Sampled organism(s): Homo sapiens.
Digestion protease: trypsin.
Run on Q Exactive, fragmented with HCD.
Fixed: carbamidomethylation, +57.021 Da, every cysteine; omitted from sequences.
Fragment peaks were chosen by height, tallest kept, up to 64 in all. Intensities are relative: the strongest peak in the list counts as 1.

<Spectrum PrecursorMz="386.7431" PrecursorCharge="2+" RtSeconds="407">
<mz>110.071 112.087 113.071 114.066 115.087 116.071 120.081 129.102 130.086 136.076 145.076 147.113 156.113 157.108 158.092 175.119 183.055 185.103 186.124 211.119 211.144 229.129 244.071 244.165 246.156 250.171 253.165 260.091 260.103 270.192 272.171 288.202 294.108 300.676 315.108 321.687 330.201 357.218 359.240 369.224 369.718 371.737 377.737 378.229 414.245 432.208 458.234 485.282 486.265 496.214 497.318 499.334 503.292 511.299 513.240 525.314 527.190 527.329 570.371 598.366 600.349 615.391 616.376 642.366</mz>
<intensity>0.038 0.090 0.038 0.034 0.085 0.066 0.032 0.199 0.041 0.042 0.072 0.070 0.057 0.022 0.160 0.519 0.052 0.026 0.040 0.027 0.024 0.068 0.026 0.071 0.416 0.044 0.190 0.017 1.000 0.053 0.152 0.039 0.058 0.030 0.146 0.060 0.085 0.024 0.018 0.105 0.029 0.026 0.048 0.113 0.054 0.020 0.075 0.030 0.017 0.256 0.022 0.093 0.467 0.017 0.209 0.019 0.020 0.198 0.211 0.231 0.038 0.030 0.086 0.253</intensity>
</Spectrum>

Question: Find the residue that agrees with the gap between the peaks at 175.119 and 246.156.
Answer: Observed difference: 71.037. Matching residue: alanine (A). Residue mass: 71.037.

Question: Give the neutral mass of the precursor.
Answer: 771.472 Da, which is the difference m/z − 1.00728 multiplied by 2.

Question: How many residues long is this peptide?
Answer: 7 amino acid residues.

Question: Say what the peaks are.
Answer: 175.119 -> y1 | 246.156 -> y2 | 359.240 -> y3 | 503.292 -> y5 | 330.201 -> y6++ | 270.192 -> b2 | 414.245 -> b4 | 527.329 -> b5 | 598.366 -> b6 | 157.108 -> y1-H2O | 158.092 -> y1-NH3 | 229.129 -> y2-NH3 | 485.282 -> y5-H2O | 486.265 -> y5-NH3 | 642.366 -> y6-NH3 | 321.687 -> y6-NH3++ | 253.165 -> b2-NH3 | 499.334 -> a5 | 570.371 -> a6 | 377.737 -> precursor-H2O++ | 378.229 -> precursor-NH3++ | 112.087 -> Imm-R-NH3

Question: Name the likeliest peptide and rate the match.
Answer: IRGSLAR
Assignment confidence: 98%
Runners-up: -

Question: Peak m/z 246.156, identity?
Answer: That peak, m/z 246.156, is y2: the last 2 residues (AR), charge 1+.

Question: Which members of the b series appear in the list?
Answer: b2, b4, b5 and b6.

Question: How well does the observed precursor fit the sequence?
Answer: We calculate m/z 386.7430, so the error is +0.2 ppm.

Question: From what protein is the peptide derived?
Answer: Small ribosomal subunit protein eS25 (RPS25, P62851), residues 79 to 85.